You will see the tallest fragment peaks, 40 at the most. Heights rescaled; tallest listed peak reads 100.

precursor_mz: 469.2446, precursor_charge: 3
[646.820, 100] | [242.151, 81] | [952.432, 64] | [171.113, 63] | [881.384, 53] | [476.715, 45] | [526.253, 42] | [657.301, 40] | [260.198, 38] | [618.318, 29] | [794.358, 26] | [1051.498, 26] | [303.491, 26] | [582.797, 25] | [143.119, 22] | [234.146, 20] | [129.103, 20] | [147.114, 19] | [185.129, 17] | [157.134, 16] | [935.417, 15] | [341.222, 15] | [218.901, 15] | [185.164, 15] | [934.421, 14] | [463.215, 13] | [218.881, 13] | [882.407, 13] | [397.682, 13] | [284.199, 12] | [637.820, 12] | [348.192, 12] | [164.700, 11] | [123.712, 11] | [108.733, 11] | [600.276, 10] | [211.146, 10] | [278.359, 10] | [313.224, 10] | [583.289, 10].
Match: IGALVASHGHDNSK, 99%
Mods: none | Cleavages seen: 13 of 13 | Protein match: LD30995p (Dmel\CG10098, Q9VI64) | Observed mass: 1404.712 Da | Residues the ladder does not order: none
What each peak is:
129.103  y1-H2O
143.119  a2
147.114  y1
157.134  internal-AL-CO
171.113  b2
185.129  internal-AL
234.146  y2
242.151  b3
284.199  internal-ALV
341.222  internal-GALV
348.192  y3
397.682  y7 2+
463.215  y4
476.715  y9 2+
526.253  y10 2+
582.797  y11 2+
600.276  y5
618.318  y12 2+
637.820  y13-H2O 2+
646.820  y13 2+
657.301  y6
794.358  y7
881.384  y8
934.421  y9-H2O
935.417  y9-H2O isotope
952.432  y9
1051.498  y10

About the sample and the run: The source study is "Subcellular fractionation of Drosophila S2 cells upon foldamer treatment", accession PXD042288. Taxon: Drosophila melanogaster. The study examines how synthetic foldamers that mimic double-stranded DNA affect the chromatin-bound proteome, with a focus on interference with the origin recognition complex. Drosophila cells were grown with 10 µM foldamer or without foldamer for 48 h, then separated into subcellular fractions for proteomic comparison. Experimental condition: material: cultured cells; medium: Schneider's Drosophila medium; time: 48 h. The protein sample was treated with trypsin for digestion. Recorded with HCD fragmentation (instrument: Q Exactive HF).